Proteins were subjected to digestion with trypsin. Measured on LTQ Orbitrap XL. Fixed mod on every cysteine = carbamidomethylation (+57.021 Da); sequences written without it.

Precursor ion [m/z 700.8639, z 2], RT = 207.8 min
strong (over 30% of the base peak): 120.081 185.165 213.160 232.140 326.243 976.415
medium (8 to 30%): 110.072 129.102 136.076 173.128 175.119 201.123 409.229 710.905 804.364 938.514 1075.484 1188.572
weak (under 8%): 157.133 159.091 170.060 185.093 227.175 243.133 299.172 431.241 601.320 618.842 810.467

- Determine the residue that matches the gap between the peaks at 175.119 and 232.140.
  The peaks are 57.021 apart, matching glycine (G) with residue mass 57.021.

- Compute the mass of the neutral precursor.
  Multiplying (m/z − 1.00728) by 2 gives a neutral mass of 1399.713 Da.

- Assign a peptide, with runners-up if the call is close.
  - VILVGDYFFN[+0.9840]GR | 99%

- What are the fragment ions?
  175.12 y1 +R | 232.14 y2 +G | 804.36 y6 | 976.42 y8 +GD | 1075.48 y9 +V | 1188.57 y10 +L | 213.16 b2 +VI | 326.24 b3 +L | 185.17 a2 | 227.18 int IL | 120.08 Imm-F | 136.08 Imm-Y

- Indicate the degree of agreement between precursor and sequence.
  The calculated m/z comes out at 700.8641, for an error of -0.3 ppm.

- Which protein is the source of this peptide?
  Peptidase, M23/M37 family (PP_1026, Q88P27), residues 194 to 205.